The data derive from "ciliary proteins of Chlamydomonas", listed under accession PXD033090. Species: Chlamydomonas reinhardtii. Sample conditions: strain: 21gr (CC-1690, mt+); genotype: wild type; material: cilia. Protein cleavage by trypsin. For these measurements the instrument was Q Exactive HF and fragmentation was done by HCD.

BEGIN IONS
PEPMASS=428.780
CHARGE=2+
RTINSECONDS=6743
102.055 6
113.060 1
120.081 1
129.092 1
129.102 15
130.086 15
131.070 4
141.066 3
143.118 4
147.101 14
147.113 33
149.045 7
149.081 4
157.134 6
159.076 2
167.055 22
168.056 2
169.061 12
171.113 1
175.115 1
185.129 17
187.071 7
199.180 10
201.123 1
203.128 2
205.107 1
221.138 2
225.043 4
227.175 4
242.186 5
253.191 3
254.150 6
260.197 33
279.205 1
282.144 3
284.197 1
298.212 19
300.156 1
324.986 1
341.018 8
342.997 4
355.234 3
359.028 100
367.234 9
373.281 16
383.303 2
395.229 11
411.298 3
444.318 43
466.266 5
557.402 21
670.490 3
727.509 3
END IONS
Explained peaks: 147.113 y1 +K | 260.197 y2 +L | 373.281 y3 +L | 444.318 y4 +A | 557.402 y5 +L | 279.205 y5^2 | 670.490 y6 +L | 727.509 y7 +G | 187.071 b2 +EG | 300.156 b3 +L | 129.102 y1-18 | 130.086 y1-17 | 242.186 y2-18 | 169.061 b2-18 | 282.144 b3-18 | 395.229 b4-18 | 466.266 b5-18 | 102.055 a1 | 159.076 a2 | 143.118 internal GL-28 | 157.134 internal LA-28 | 171.113 internal GL | 185.129 internal LA | 199.180 internal LL-28 | 227.175 internal LL | 284.197 internal GLL | 298.212 internal LLA | 355.234 internal GLLA | 411.298 internal LLAL
Top hit: EGLLALLK
Reliability: 99%
Calculated mass: 855.5430 Da; Share of listed intensity explained: 60%; Backbone bonds with an ion: 7 of 7; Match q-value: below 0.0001; Protein: Uncharacterized protein (CHLRE_17g718750v5, A0A2K3CQ70); Location: 217-224; Stretches of unproven order: none